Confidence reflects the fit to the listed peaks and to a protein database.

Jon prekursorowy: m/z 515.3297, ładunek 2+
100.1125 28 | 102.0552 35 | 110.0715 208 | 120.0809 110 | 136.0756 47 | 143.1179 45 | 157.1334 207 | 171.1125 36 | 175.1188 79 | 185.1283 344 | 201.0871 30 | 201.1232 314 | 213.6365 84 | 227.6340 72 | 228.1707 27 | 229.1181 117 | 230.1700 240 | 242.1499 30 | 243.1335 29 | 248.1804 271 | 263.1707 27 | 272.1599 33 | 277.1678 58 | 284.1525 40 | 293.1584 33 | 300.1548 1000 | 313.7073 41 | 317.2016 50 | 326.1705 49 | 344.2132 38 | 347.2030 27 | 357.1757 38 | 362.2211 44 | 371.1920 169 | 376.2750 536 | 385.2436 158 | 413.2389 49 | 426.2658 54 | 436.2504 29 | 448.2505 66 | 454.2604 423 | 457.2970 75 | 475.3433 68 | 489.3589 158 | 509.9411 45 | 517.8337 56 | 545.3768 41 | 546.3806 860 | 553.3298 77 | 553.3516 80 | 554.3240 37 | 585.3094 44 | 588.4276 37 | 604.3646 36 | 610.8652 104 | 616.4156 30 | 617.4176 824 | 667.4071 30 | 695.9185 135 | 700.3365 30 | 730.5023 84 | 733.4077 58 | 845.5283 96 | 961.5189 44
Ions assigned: y1 +K[TMT6plex] at 376.2750; y2 +L at 489.3589; y3 +G at 546.3806; b3 +[Acetyl]-SQI at 371.1920; a1 at 102.0552; whole tag at 230.1700
What it could be:
- [Acetyl]-SQILGLK[TMT6plex] 90%
Error: +1.5 ppm; Cleavages seen: 4 of 6; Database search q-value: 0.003; Order taken from the database: S1-I3
Likely co-fragmented peptide: [TMT6plex]-NIFELDHTATR [z=3] - y1 at 175.1188; y3 at 347.2030; y4 at 448.2505; b2 at 457.2970; y5 at 585.3094; b3 at 604.3646; y6 at 700.3365; b4 at 733.4077; b6 at 961.5189

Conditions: Origin (species): Oceanidesulfovibrio marinus. Sample conditions: run type: fraction series; strain: CS1; material: cells. The digest was prepared with trypsin. Acquired on Q Exactive Plus with HCD.